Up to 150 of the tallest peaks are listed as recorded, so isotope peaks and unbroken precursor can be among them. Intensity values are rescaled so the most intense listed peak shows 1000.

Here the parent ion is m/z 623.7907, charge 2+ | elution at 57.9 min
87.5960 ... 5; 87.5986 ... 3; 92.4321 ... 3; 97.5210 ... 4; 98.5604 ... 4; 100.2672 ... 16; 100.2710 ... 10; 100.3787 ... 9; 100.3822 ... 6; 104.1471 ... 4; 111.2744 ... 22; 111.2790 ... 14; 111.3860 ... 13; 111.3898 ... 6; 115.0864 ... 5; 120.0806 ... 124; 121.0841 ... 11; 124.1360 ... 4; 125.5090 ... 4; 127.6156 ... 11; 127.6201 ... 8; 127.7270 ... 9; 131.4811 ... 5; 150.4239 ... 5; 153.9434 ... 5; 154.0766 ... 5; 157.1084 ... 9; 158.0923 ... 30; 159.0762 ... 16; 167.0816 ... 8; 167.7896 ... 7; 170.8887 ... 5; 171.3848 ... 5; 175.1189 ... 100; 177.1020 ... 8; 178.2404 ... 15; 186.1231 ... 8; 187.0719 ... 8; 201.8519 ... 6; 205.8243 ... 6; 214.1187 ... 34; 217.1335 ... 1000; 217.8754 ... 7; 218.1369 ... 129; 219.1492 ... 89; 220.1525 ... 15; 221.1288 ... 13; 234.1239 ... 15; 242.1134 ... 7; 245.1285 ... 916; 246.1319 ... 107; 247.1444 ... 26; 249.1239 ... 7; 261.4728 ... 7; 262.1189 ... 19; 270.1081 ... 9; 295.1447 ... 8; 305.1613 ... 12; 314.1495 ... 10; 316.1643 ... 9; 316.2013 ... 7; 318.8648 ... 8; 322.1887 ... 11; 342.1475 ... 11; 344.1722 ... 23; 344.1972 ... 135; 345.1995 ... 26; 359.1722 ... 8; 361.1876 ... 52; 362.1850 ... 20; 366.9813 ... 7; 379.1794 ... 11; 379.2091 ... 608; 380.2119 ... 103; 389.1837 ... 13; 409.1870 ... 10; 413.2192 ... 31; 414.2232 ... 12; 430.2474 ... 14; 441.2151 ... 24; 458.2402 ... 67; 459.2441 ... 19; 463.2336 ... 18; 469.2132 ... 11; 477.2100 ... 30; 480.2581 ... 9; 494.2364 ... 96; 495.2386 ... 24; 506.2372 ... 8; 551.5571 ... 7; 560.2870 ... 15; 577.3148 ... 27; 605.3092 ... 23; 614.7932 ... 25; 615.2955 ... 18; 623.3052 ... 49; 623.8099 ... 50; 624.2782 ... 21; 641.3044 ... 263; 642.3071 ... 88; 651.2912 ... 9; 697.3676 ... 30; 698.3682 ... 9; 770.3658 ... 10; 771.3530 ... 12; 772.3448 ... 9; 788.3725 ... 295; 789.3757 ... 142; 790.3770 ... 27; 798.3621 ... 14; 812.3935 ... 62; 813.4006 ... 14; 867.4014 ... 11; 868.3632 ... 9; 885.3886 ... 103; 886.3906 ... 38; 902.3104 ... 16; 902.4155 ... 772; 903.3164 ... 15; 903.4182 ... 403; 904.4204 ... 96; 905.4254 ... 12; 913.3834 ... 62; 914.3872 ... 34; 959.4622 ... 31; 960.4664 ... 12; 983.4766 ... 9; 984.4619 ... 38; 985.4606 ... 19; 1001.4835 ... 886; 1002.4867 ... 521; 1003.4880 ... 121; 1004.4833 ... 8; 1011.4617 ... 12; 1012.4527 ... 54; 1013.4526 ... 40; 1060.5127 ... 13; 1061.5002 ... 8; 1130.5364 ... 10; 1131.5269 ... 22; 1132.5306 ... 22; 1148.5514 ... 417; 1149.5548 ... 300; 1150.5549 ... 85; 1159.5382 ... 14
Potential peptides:
1. DATFDFDLFR (confidence 90%)
Modifications: none
Chemical formula: C58H79N13O18
Calculated mass: 1245.5666 Da
Error: +0.2 ppm
Explained intensity: 5%
Bonds covered: 6 of 9
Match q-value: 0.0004
Neutral mass: 1245.567 Da
Residues the ladder does not order: D1-A2, F6-L8
Assigned peaks: 120.08 is Imm-F, 121.08 is Imm-F iso1, 157.11 is y(1)-H2O, 158.09 is y(1)-NH3, 159.08 is a(2), 175.12 is y(1), 187.07 is b(2), 270.11 is b(3)-H2O, 305.16 is y(2)-NH3, 322.19 is y(2), 697.37 is y(5), 698.37 is y(5) iso1, 812.39 is y(6), 813.40 is y(6) iso1, 959.46 is y(7), 960.47 is y(7) iso1, 1060.51 is y(8)

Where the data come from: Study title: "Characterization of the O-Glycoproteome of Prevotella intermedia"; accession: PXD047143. Organism of origin: Prevotella intermedia ATCC 25611 = DSM 20706. Sample conditions: strain: ATCC 25611. For digestion, trypsin was used. Spectra were acquired by HCD fragmentation; the instrument was Orbitrap Fusion Lumos.